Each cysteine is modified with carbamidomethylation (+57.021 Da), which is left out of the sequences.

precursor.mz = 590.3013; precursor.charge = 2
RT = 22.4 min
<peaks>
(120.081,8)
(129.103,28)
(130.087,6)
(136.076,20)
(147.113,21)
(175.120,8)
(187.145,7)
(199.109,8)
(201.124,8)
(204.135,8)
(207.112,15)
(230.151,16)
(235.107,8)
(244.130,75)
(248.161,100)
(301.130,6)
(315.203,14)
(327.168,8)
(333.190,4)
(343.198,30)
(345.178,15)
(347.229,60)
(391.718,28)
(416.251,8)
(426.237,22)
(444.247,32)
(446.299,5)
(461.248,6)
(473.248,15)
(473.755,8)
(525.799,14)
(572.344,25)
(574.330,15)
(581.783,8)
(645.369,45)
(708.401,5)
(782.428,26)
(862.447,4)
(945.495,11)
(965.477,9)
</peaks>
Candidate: SFYHALQGTR (0.99)
Formula: C53H78N16O15 | Theoretical neutral mass: 1178.5833 Da | Precursor error: +4.1 ppm | Intensity explained: 29% | Neutral mass: 1178.588 Da
Peaks accounted for:
<peaks>
(120.081,8) <immonium F>
(129.103,28) <?>
(130.087,6) <?>
(136.076,20) <immonium Y>
(147.113,21) <?>
(175.120,8) <y1>
(187.145,7) <?>
(199.109,8) <?>
(201.124,8) <?>
(204.135,8) <?>
(207.112,15) <a2>
(230.151,16) <?>
(235.107,8) <b2>
(244.130,75) <?>
(248.161,100) <?>
(301.130,6) <?>
(315.203,14) <?>
(327.168,8) <?>
(333.190,4) <y3>
(343.198,30) <?>
(345.178,15) <?>
(347.229,60) <?>
(391.718,28) <y7++>
(416.251,8) <?>
(426.237,22) <?>
(444.247,32) <?>
(446.299,5) <?>
(461.248,6) <y4>
(473.248,15) <y8++>
(473.755,8) <?>
(525.799,14) <?>
(572.344,25) <?>
(574.330,15) <y5>
(581.783,8) <precursor-NH3++>
(645.369,45) <y6>
(708.401,5) <?>
(782.428,26) <y7>
(862.447,4) <?>
(945.495,11) <y8>
(965.477,9) <?>
</peaks>

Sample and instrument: enzyme=trypsin. Note that the data were acquired on LTQ Orbitrap Elite with HCD fragmentation.